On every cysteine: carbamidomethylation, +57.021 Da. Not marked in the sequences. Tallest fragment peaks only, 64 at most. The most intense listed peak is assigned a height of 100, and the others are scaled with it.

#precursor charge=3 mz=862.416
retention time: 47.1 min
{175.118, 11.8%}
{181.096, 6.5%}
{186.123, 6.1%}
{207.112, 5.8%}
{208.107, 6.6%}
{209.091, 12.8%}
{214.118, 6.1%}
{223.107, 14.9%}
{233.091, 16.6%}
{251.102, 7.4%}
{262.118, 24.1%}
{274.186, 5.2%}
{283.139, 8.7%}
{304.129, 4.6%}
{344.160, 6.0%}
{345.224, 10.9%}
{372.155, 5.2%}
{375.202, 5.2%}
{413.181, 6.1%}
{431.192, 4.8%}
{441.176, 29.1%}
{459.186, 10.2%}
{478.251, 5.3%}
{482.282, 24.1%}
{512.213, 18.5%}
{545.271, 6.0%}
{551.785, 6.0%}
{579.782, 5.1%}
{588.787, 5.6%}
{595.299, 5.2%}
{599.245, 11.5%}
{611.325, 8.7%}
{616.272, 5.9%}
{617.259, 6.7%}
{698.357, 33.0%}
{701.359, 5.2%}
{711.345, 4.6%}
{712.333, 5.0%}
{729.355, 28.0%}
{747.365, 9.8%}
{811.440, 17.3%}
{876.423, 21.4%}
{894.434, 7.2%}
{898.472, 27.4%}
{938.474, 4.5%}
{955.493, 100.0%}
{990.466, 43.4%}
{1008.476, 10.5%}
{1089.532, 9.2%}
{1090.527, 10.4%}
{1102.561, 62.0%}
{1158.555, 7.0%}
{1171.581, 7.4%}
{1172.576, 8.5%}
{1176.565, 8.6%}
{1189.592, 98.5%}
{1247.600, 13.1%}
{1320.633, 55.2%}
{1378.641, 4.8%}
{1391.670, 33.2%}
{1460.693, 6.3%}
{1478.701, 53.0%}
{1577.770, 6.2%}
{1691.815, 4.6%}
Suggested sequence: QPYSASLFNVSAMSFGSLSEHAVR, near certain
Backbone bonds with an ion: 17 of 23
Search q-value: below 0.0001
Protein: Ferredoxin-dependent glutamate synthase (Fjoh_2409, A5FH79)
Position in protein: 146-169
Taxon: Flavobacterium johnsoniae
Peak annotations:
{175.118, 11.8%} = y1
{181.096, 6.5%} = ?
{186.123, 6.1%} = int. NV-CO
{207.112, 5.8%} = ?
{208.107, 6.6%} = b2-H2O
{209.091, 12.8%} = b2-NH3
{214.118, 6.1%} = int. NV
{223.107, 14.9%} = int. YS-CO
{233.091, 16.6%} = int. YS-H2O
{251.102, 7.4%} = int. YS
{262.118, 24.1%} = int. FN
{274.186, 5.2%} = y2
{283.139, 8.7%} = ?
{304.129, 4.6%} = ?
{344.160, 6.0%} = ?
{345.224, 10.9%} = y3
{372.155, 5.2%} = b3-NH3
{375.202, 5.2%} = int. LFN
{413.181, 6.1%} = ?
{431.192, 4.8%} = ?
{441.176, 29.1%} = ?
{459.186, 10.2%} = b4-NH3
{478.251, 5.3%} = y9++
{482.282, 24.1%} = y4
{512.213, 18.5%} = ?
{545.271, 6.0%} = ?
{551.785, 6.0%} = y10++
{579.782, 5.1%} = ?
{588.787, 5.6%} = ?
{595.299, 5.2%} = y11++
{599.245, 11.5%} = ?
{611.325, 8.7%} = y5
{616.272, 5.9%} = b6-H2O
{617.259, 6.7%} = b6-NH3
{698.357, 33.0%} = y6
{701.359, 5.2%} = ?
{711.345, 4.6%} = ?
{712.333, 5.0%} = ?
{729.355, 28.0%} = b7-H2O
{747.365, 9.8%} = b7
{811.440, 17.3%} = y7
{876.423, 21.4%} = b8-H2O
{894.434, 7.2%} = b8
{898.472, 27.4%} = y8
{938.474, 4.5%} = y9-NH3
{955.493, 100.0%} = y9
{990.466, 43.4%} = b9-H2O
{1008.476, 10.5%} = b9
{1089.532, 9.2%} = b10-H2O
{1090.527, 10.4%} = b10-NH3
{1102.561, 62.0%} = y10
{1158.555, 7.0%} = ?
{1171.581, 7.4%} = y11-H2O
{1172.576, 8.5%} = y11-NH3
{1176.565, 8.6%} = b11-H2O
{1189.592, 98.5%} = y11
{1247.600, 13.1%} = b12-H2O
{1320.633, 55.2%} = y12
{1378.641, 4.8%} = b13-H2O
{1391.670, 33.2%} = y13
{1460.693, 6.3%} = y14-H2O
{1478.701, 53.0%} = y14
{1577.770, 6.2%} = y15
{1691.815, 4.6%} = y16

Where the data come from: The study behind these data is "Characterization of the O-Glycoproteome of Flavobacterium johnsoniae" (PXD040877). The analysed material came from Flavobacterium johnsoniae UW101. Conditions of this sample: strain: UW101; extract: SDS-PAGE gel bands, trypsin digest. The enzyme used for digestion was trypsin. For these measurements the instrument was Orbitrap Fusion Lumos.